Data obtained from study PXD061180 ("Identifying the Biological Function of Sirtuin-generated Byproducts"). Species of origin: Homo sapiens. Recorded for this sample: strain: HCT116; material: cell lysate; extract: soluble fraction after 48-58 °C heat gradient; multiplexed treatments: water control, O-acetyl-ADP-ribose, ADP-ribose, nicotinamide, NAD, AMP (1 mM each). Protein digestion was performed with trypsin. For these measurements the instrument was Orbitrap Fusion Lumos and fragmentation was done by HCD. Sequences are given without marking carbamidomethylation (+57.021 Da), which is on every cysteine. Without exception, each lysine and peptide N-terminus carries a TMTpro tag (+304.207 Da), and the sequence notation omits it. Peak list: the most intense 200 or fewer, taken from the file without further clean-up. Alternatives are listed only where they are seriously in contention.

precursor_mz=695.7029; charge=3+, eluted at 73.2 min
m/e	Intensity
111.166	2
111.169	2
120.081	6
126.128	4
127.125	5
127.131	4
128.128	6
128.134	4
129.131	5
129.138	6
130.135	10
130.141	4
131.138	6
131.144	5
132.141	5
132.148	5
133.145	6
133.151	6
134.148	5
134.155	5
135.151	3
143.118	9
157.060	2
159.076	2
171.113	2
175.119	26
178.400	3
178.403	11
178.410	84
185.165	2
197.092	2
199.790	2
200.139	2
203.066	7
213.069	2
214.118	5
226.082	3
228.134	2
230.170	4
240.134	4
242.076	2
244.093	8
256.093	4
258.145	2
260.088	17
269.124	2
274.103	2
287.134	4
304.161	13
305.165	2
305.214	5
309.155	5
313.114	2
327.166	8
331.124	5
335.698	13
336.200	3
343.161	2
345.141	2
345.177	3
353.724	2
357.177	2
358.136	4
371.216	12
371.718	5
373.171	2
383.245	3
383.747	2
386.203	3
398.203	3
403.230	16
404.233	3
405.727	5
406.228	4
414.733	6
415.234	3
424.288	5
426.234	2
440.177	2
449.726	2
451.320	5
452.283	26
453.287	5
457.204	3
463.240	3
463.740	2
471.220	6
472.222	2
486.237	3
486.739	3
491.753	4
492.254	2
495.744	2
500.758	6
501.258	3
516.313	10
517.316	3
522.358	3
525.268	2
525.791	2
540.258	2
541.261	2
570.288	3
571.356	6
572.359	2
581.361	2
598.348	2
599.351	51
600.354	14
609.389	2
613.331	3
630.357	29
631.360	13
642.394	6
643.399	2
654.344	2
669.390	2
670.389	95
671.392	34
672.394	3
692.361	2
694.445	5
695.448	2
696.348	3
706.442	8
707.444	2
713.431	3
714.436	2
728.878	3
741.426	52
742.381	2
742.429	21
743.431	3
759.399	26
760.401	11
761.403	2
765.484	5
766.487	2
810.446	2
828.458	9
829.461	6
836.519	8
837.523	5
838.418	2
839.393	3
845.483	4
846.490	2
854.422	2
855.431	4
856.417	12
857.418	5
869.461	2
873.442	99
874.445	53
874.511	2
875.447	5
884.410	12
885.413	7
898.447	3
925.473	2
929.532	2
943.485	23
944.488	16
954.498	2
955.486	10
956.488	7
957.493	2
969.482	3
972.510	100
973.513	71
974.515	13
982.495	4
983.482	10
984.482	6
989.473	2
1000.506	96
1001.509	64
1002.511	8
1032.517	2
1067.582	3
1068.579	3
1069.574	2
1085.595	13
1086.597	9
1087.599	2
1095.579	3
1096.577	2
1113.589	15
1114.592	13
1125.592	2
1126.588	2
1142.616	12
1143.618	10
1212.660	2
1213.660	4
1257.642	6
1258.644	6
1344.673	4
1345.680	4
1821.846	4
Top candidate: FFAASDGIVNENLVER, probability 99%
PTMs: only the fixed ones
Molecular formula: C87[13C]7H146N22[15N]2O29
Precursor mass error: +0.3 ppm
Matched intensity: 79%
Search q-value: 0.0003
Observed mass: 2084.087 Da
Residues the ladder does not order: none
Peak labels:
  120.081 imm(F)
  126.128 reporter ion
  127.125 reporter ion
  127.131 reporter ion
  128.128 reporter ion
  128.134 reporter ion
  129.131 reporter ion
  129.138 reporter ion
  130.135 reporter ion
  130.141 reporter ion
  131.138 reporter ion
  131.144 reporter ion
  132.141 reporter ion
  132.148 reporter ion
  133.145 reporter ion
  133.151 reporter ion
  134.148 reporter ion
  134.155 reporter ion
  135.151 reporter ion
  143.118 int(GI-CO)
  159.076 int(AS)
  171.113 int(GI)
  175.119 y1
  200.139 int(NL-CO)
  203.066 int(SD)
  214.118 int(VN)
  226.082 int(NE-H2O)
  228.134 int(NL)
  242.076 int(SDG-H2O)
  244.093 int(NE)
  256.093 int(ASD-H2O)
  260.088 int(SDG)
  274.103 int(ASD)
  287.134 y2-NH3
  304.161 y2
  305.165 y2 M+1
  305.214 whole tag
  331.124 int(ASDG)
  343.161 int(VNE)
  345.141 int(AASD)
  357.177 int(ENL)
  358.136 int(NEN)
  373.171 int(SDGI)
  386.203 y3-NH3
  403.230 y3
  404.233 y3 M+1
  424.288 a1
  452.283 b1
  453.287 b1 M+1
  457.204 int(VNEN)
  471.220 int(NENL)
  472.222 int(NENL) M+1
  516.313 y4
  517.316 y4 M+1
  571.356 a2
  572.359 a2 M+1
  599.351 b2
  600.354 b2 M+1
  613.331 y5-NH3
  630.357 y5
  631.360 y5 M+1
  642.394 a3
  643.399 a3 M+1
  670.389 b3
  671.392 b3 M+1
  672.394 b3 M+2
  713.431 a4
  714.436 a4 M+1
  741.426 b4
  742.429 b4 M+1
  743.431 b4 M+2
  759.399 y6
  760.401 y6 M+1
  761.403 y6 M+2
  810.446 b5-H2O
  828.458 b5
  829.461 b5 M+1
  855.431 y7-H2O
  856.417 y7-NH3
  857.418 y7-NH3 M+1
  873.442 y7
  874.445 y7 M+1
  875.447 y7 M+2
  925.473 b6-H2O
  943.485 b6
  944.488 b6 M+1
  954.498 y8-H2O
  955.486 y8-NH3
  956.488 y8-NH3 M+1
  957.493 y8-NH3 M+2
  972.510 y8
  973.513 y8 M+1
  974.515 y8 M+2
  982.495 b7-H2O
  1000.506 b7
  1001.509 b7 M+1
  1002.511 b7 M+2
  1067.582 y9-H2O
  1068.579 y9-H2O M+1
  1069.574 y9-H2O M+2
  1085.595 y9
  1086.597 y9 M+1
  1087.599 y9 M+2
  1095.579 b8-H2O
  1096.577 b8-H2O M+1
  1113.589 b8
  1114.592 b8 M+1
  1125.592 y10-NH3
  1126.588 y10-NH3 M+1
  1142.616 y10
  1143.618 y10 M+1
  1212.660 b9
  1257.642 y11
  1258.644 y11 M+1
  1344.673 y12
  1345.680 y12 M+1